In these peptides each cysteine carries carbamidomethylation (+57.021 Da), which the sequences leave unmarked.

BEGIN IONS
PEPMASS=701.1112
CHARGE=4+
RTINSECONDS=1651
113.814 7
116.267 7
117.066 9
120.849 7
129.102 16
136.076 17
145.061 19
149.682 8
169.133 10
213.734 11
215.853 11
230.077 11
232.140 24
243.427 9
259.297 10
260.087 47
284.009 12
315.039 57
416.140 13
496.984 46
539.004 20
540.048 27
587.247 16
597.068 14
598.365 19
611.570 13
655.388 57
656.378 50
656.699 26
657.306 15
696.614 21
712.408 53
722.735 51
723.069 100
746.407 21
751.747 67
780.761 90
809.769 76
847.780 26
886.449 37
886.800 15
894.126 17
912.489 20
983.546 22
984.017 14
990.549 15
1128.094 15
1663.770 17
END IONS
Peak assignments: y19(2+) at 983.55, y21(3+) +SL at 722.74, y22(3+) +S at 751.75, y23(3+) +S at 780.76, y24(3+) +S at 809.77, y25(3+) +N at 847.78, b2 +SG at 145.06, b3 +D at 260.09, y1-H2O at 129.10, a2 at 117.07, y21(3+) iso1 at 723.07
Likeliest peptide: SGDNSSSSLGDVVTGTRRPTPPASAKQK at M+1, probability 90%
Modified residues: none; Elemental formula: C114H194N38O44; Calculated monoisotopic mass: 2799.4111 Da; Protein's organism: Homo sapiens; Neutral mass: 2800.416 Da (M+1 peak)

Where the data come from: The sample was obtained from Homo sapiens. Proteolytic enzyme: trypsin. Peptide fragmentation: HCD.